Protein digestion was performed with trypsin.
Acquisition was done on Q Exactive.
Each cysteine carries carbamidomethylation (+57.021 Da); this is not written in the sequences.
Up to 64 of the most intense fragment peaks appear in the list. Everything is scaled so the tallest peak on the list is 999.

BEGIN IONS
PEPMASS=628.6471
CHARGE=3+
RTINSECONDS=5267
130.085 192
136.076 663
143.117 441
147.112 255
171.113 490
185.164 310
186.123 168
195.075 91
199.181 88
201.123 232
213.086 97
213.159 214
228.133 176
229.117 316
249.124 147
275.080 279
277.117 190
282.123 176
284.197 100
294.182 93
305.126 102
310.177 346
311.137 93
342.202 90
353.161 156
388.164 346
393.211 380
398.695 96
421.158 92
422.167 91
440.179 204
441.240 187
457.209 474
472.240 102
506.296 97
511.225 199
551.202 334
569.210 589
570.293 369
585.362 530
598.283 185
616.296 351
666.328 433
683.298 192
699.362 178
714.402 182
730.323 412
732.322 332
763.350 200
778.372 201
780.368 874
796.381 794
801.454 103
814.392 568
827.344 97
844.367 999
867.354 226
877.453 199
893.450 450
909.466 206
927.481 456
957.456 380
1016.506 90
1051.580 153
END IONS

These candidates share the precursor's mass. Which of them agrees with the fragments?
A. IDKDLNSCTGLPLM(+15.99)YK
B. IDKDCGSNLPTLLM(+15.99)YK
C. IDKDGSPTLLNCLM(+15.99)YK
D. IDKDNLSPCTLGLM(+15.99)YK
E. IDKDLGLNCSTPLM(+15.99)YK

Choice C, IDKDGSPTLLNCLM(+15.99)YK.

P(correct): 99%
Labelled peaks: 147.112 y1+ | 310.177 y2+ | 457.209 y3+ | 570.293 y4+ | 730.323 y5+ | 844.367 y6+ | 957.456 y7+ | 229.117 b2+ | 472.240 b4+ | 616.296 b6+ | 814.392 b8+ | 927.481 b9+ | 130.085 y1-NH3+ | 393.211 y3-CH4SO+ | 440.179 y3-NH3+ | 506.296 y4-CH4SO+ | 666.328 y5-CH4SO+ | 780.368 y6-CH4SO+ | 827.344 y6-NH3+ | 893.450 y7-CH4SO+ | 598.283 b6-H2O+ | 796.381 b8-H2O+ | 398.695 b8-H2O++ | 909.466 b9-H2O+ | 201.123 a2+ | 228.133 internal LN | 275.080 internal NC | 388.164 internal LNC | 421.158 internal CLM(+15.99) | 136.076 Y immonium